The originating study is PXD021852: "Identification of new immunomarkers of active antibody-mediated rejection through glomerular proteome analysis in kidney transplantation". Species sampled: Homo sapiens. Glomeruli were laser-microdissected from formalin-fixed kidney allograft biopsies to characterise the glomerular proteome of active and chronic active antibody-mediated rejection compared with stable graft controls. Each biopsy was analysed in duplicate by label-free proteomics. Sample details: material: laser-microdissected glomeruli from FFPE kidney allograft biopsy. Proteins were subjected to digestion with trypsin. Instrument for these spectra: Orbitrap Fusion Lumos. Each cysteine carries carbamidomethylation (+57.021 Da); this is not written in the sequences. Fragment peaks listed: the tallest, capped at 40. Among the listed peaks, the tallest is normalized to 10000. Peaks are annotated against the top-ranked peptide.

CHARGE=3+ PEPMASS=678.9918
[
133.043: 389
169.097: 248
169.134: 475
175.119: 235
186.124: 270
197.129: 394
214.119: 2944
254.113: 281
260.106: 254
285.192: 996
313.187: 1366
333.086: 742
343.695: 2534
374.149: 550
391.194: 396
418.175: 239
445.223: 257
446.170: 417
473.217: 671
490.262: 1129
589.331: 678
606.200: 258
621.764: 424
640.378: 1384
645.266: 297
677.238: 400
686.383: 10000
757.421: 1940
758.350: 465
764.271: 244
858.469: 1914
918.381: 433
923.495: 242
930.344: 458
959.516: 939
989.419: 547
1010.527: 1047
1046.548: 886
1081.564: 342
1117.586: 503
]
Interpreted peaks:
y1 +R 175.12
y3 +S(+27.99)T 391.19
y4 +V 490.26
y5 +V 589.33
y6 +P 686.38
y6²⁺ 343.70
y7 +A 757.42
y8 +T 858.47
y9 +T 959.52
y10 +S 1046.55
y11 +A 1117.59
b3 +GGV 214.12
b4 +V 313.19
b5 +C 473.22
b7 +GD 645.27
b8 +L 758.35
b9 +C 918.38
b10 +A 989.42
a3 186.12
a4 285.19
a5 445.22
internal AP 169.10
internal PV-CO 169.13
internal PV 197.13
internal VC 260.11
internal CGD 333.09
internal CGDL 446.17
C(cam) immonium 133.04
Likeliest peptide: GGVVCGDLCASTTAPVVS(+27.99)TR
Match confidence: uncertain, 60%
Other candidates: GGVVCGDLCASTTAPVVST(+27.99)R (outside chance, 30%)
Localization is not certain.
Source protein: Keratin, type II cuticular Hb6 (KRT86, O43790); Organism: Homo sapiens; Neutral mass: 2033.954 Da